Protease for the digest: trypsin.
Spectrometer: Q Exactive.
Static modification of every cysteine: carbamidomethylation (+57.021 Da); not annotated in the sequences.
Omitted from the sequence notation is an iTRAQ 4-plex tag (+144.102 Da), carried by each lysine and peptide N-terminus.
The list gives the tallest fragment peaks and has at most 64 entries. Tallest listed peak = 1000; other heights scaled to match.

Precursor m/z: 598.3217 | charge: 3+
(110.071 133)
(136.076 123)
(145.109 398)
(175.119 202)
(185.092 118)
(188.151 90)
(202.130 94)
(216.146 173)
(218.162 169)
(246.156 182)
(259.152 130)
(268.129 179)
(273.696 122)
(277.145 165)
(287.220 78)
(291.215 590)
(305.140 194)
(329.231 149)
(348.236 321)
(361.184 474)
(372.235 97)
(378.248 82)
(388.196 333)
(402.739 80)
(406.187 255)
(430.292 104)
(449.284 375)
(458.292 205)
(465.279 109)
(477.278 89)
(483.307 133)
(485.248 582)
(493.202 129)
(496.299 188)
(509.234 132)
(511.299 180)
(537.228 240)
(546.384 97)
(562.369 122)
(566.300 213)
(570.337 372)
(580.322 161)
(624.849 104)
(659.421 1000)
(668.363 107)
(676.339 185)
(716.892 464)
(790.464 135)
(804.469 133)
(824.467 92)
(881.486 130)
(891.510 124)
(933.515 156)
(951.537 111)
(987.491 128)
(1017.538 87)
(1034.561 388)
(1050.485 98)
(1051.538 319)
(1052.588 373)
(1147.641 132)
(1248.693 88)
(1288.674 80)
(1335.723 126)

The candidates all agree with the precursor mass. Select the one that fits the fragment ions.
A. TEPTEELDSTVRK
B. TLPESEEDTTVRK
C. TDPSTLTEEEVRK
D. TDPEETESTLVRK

It is C, TDPSTLTEEEVRK. A count of matched b and y ions gives 4 for A, 4 for B, 15 for C and 8 for D.

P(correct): 99%
Assignments: 291.22 -> y1, 546.38 -> y3, 273.70 -> y3 2+, 804.47 -> y5, 402.74 -> y5 2+, 933.52 -> y6, 1034.56 -> y7, 1147.64 -> y8, 1248.69 -> y9, 624.85 -> y9 2+, 1335.72 -> y10, 668.36 -> y10 2+, 716.89 -> y11 2+, 246.16 -> b1, 361.18 -> b2, 430.29 -> y2-NH3, 1017.54 -> y7-NH3, 218.16 -> a1, 145.11 -> tag ion